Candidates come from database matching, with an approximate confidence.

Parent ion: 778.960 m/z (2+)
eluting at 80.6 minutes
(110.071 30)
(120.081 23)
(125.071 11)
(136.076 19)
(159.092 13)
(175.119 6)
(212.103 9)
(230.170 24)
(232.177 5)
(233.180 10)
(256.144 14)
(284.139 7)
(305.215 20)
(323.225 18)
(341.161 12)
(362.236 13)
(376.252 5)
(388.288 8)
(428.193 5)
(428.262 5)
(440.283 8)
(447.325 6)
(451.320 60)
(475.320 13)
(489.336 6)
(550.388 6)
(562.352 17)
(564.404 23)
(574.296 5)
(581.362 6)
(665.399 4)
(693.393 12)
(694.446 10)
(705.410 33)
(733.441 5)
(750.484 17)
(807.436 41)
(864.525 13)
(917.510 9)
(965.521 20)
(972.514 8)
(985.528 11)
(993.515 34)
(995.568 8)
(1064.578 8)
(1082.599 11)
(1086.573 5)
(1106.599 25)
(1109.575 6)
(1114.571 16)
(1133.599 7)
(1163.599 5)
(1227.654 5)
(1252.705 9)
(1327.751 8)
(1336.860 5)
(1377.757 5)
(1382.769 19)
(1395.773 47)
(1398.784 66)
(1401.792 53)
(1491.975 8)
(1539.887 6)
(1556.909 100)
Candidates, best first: {"[TMTpro]-GLSMNWLK[TMTpro]": "firm, 99%"}
Modified residues: a TMTpro tag on the N-terminus and a TMTpro tag on K8 | Chemical formula: C59[13C]14H119N13[15N]4O17S | Calculated monoisotopic mass: 1555.9042 Da | Bonds covered: 7 of 7 | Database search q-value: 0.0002
Annotated peaks:
| m/z | ion |
|---|---|
| 159.092 | imm W |
| 305.215 | tag ion |
| 362.236 | b1 |
| 447.325 | a2 |
| 451.320 | y1 |
| 475.320 | b2 |
| 562.352 | b3 |
| 564.404 | y2 |
| 665.399 | a4 |
| 693.393 | b4 |
| 750.484 | y3 |
| 807.436 | b5 |
| 864.525 | y4 |
| 965.521 | a6 |
| 993.515 | b6 |
| 995.568 | y5 |
| 1082.599 | y6 |
| 1106.599 | b7 |
| 1556.909 | parent |

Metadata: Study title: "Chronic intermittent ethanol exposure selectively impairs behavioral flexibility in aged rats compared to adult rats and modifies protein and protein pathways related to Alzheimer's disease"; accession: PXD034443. The sample was obtained from Rattus norvegicus. Sample details: material: hippocampus; time: young adult (8 weeks old at start); tmt mix: ethanol gavage and water gavage rats; fraction: 23. Proteins were cut into peptides with trypsin. Measurements were performed with Q Exactive HF as the instrument.